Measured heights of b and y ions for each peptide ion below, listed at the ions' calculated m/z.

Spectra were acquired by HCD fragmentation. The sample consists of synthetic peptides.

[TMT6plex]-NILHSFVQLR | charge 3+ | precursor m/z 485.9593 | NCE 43
add_peak(886.489, 4) "y7"
add_peak(749.430, 23) "y6"
add_peak(662.398, 9) "y5"
add_peak(570.381, 42) "b3"
add_peak(515.330, 12) "y4"
add_peak(457.297, 89) "b2"
add_peak(416.262, 8) "y3"
add_peak(397.740, 8) "b5^2+"
add_peak(354.224, 9) "b4^2+"
add_peak(344.213, 100) "b1"
add_peak(288.203, 7) "y2"
add_peak(175.119, 26) "y1"

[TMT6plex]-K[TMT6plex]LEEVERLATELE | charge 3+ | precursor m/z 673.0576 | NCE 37
add_peak(1430.737, 12) "y12"
add_peak(1317.653, 9) "y11"
add_peak(1188.611, 16) "y10"
add_peak(1186.708, 3) "b6"
add_peak(1059.568, 12) "y9"
add_peak(960.500, 9) "y8"
add_peak(935.556, 16) "b12^2+"
add_peak(879.014, 100) "b11^2+"
add_peak(831.457, 16) "y7"
add_peak(829.555, 6) "b3"
add_peak(814.493, 12) "b10^2+"
add_peak(763.969, 16) "b9^2+"
add_peak(728.450, 6) "b8^2+"
add_peak(700.512, 3) "b2"
add_peak(671.908, 19) "b7^2+"
add_peak(593.858, 47) "b6^2+"
add_peak(529.337, 50) "b5^2+"
add_peak(479.802, 69) "b4^2+"
add_peak(415.281, 87) "b3^2+"
add_peak(350.760, 41) "b2^2+"
add_peak(294.218, 69) "b1^2+"
add_peak(261.145, 75) "y2"
add_peak(148.060, 94) "y1"

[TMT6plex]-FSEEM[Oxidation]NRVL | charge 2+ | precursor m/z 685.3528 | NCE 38
add_peak(993.467, 11) "y8"
add_peak(983.434, 6) "b6"
add_peak(869.391, 12) "b5"
add_peak(777.392, 14) "y6"
add_peak(722.356, 100) "b4"
add_peak(648.350, 11) "y5"
add_peak(619.805, 14) "b8^2+"
add_peak(593.313, 74) "b3"
add_peak(570.271, 44) "b7^2+"
add_peak(501.314, 31) "y4"
add_peak(464.271, 28) "b2"
add_peak(387.271, 12) "y3"
add_peak(377.239, 61) "b1"
add_peak(231.170, 25) "y2"
add_peak(132.102, 10) "y1"

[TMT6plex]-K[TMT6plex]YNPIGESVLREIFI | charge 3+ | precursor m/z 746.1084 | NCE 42
add_peak(1372.783, 12) "y12"
add_peak(1275.731, 6) "y11"
add_peak(1162.647, 33) "y10"
add_peak(1105.625, 5) "y9"
add_peak(976.583, 10) "y8"
add_peak(889.551, 5) "y7"
add_peak(864.534, 17) "b3"
add_peak(790.482, 3) "y6"
add_peak(780.464, 6) "b10^2+"
add_peak(750.491, 3) "b2"
add_peak(723.922, 7) "b9^2+"
add_peak(677.398, 5) "y5"
add_peak(674.387, 25) "b8^2+"
add_peak(630.871, 14) "b7^2+"
add_peak(587.428, 7) "b1"
add_peak(566.350, 8) "b6^2+"
add_peak(537.839, 11) "b5^2+"
add_peak(481.297, 22) "b4^2+"
add_peak(432.771, 100) "b3^2+"
add_peak(375.749, 14) "b2^2+"
add_peak(294.218, 15) "b1^2+"
add_peak(279.170, 5) "y2"

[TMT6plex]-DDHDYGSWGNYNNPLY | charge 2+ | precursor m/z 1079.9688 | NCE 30
add_peak(1767.720, 12) "b13"
add_peak(1653.677, 13) "b12"
add_peak(1539.634, 9) "b11"
add_peak(1376.570, 18) "b10"
add_peak(1262.528, 10) "b9"
add_peak(1205.506, 21) "b8"
add_peak(1019.427, 26) "b7"
add_peak(932.890, 15) "b14^2+"
add_peak(932.395, 23) "b6"
add_peak(884.363, 89) "b13^2+"
add_peak(875.373, 47) "b5"
add_peak(827.342, 43) "b12^2+"
add_peak(770.321, 41) "b11^2+"
add_peak(712.310, 72) "b4"
add_peak(688.789, 52) "b10^2+"
add_peak(631.767, 7) "b9^2+"
add_peak(603.257, 7) "b8^2+"
add_peak(597.283, 20) "b3"
add_peak(506.261, 14) "y4"
add_peak(460.224, 35) "b2"
add_peak(392.218, 100) "y3"
add_peak(345.197, 20) "b1"
add_peak(295.165, 23) "y2"
add_peak(182.081, 4) "y1"

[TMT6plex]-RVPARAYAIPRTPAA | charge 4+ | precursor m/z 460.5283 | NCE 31
add_peak(727.417, 8) "y14^2+"
add_peak(677.883, 24) "y13^2+"
add_peak(614.380, 23) "b9^2+"
add_peak(612.346, 100) "y6"
add_peak(584.019, 39) "b14^3+"
add_peak(560.340, 5) "b13^3+"
add_peak(557.838, 38) "b8^2+"
add_peak(527.990, 6) "b12^3+"
add_peak(522.319, 70) "b7^2+"
add_peak(494.307, 8) "b11^3+"
add_peak(409.922, 43) "b9^3+"
add_peak(386.271, 5) "b1"
add_peak(372.228, 31) "b8^3+"
add_peak(306.677, 9) "y6^2+"
add_peak(294.194, 5) "b6^3+"
add_peak(270.515, 8) "b5^3+"
add_peak(258.145, 14) "y3"
add_peak(243.174, 7) "b2^2+"
add_peak(193.639, 22) "b1^2+"

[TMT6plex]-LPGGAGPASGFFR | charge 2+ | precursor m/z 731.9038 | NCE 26
add_peak(1288.689, 3) "b12"
add_peak(1141.620, 3) "b11"
add_peak(1120.553, 100) "y12"
add_peak(1023.501, 3) "y11"
add_peak(994.552, 2) "b10"
add_peak(966.479, 1) "y10"
add_peak(937.530, 1) "b9"
add_peak(850.498, 2) "b8"
add_peak(838.421, 3) "y8"
add_peak(682.409, 3) "b6"
add_peak(625.387, 3) "b5"
add_peak(560.780, 15) "y12^2+"
add_peak(526.277, 1) "y4"
add_peak(343.254, 95) "b1"
add_peak(175.119, 5) "y1"